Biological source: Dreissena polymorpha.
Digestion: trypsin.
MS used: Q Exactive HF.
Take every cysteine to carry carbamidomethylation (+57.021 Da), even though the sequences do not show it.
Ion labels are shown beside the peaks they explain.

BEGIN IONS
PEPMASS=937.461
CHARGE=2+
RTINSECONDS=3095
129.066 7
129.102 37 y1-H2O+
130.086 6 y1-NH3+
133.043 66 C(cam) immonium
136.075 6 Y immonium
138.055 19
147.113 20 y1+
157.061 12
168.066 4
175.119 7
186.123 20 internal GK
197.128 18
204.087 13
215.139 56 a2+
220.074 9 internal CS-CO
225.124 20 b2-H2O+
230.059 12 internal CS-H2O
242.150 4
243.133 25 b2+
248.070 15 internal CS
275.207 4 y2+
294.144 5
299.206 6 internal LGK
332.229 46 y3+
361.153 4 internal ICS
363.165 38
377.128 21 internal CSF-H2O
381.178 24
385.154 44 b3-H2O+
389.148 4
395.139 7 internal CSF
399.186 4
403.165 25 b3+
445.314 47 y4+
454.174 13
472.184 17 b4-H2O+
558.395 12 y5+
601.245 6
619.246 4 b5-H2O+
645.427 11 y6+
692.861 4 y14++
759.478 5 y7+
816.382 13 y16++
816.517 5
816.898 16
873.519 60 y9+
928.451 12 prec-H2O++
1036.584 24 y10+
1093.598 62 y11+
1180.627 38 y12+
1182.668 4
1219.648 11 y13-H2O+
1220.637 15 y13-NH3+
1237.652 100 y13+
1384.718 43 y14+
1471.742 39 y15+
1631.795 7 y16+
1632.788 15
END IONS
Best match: EICSFGSGYGGNSILGKK, probability 0.70; or EICSFGSGYGGNSLLGKK, probability 0.30
These differ only by I and L, which have the same mass.
Observed mass: 1872.907 Da